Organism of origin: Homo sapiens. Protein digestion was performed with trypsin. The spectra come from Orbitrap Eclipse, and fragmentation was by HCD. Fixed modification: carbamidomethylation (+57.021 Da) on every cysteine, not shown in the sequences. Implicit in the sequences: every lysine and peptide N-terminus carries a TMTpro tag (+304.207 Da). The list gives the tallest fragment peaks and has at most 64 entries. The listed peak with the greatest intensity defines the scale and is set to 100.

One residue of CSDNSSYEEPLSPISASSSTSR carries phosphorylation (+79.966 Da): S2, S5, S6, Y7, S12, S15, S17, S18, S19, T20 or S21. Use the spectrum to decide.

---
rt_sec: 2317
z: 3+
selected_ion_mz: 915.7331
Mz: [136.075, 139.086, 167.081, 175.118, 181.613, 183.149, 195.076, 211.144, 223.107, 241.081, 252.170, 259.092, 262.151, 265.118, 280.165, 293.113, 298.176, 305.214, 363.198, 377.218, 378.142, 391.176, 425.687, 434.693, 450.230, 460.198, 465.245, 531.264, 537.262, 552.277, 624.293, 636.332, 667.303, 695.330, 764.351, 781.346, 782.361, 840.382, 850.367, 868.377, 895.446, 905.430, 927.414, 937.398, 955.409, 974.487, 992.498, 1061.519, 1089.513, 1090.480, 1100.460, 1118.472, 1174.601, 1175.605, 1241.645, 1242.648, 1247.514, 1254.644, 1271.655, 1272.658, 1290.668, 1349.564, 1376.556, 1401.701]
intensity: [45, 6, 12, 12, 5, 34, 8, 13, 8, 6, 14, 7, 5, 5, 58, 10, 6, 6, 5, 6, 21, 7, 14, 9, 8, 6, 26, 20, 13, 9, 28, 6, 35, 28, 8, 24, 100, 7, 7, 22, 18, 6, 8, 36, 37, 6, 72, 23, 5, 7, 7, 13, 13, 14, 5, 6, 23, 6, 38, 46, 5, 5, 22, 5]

The evidence from y8+ at 782.361, y9+ at 895.446 and y10+ at 992.498 fits S12 and not S15. S12 fits b7+ at 1118.472, b8+ at 1247.514 and b9+ at 1376.556; the alternative, Y7, fails to. y6+ at 624.293, y8+ at 782.361 and y10+ at 992.498 will fit S12 but will not fit S17. S12 is the site: CSDNSSYEEPLS[Phospho]PISASSSTSR.

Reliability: 0.99
Fragment annotation: {"136.075": "immonium Y", "175.118": "y1+", "183.149": "internal PL-CO", "211.144": "internal PL", "241.081": "internal EE-H2O", "259.092": "internal EE", "262.151": "y2+", "265.118": "internal YE-CO", "280.165": "internal PIS-H2O", "293.113": "internal YE", "298.176": "internal PIS", "305.214": "intact tag", "363.198": "y3+", "378.142": "internal PLS[Phospho]", "450.230": "y4+", "465.245": "b1+", "531.264": "y11-H3PO4++", "537.262": "y5+", "552.277": "b2+", "624.293": "y6+", "636.332": "y13-H3PO4++", "667.303": "b3+", "695.330": "y7+", "764.351": "y8-H2O+", "781.346": "b4+", "782.361": "y8+", "840.382": "a5+", "850.367": "b5-H2O+", "868.377": "b5+", "895.446": "y9+", "927.414": "a6+", "937.398": "b6-H2O+", "955.409": "b6+", "974.487": "y10-H2O+", "992.498": "y10+", "1061.519": "y11-H3PO4+", "1090.480": "a7+", "1100.460": "b7-H2O+", "1118.472": "b7+", "1174.601": "y12-H3PO4+", "1175.605": "y12-H3PO4+ M+1", "1247.514": "b8+", "1271.655": "y13-H3PO4+", "1272.658": "y13-H3PO4+ M+1", "1376.556": "b9+"}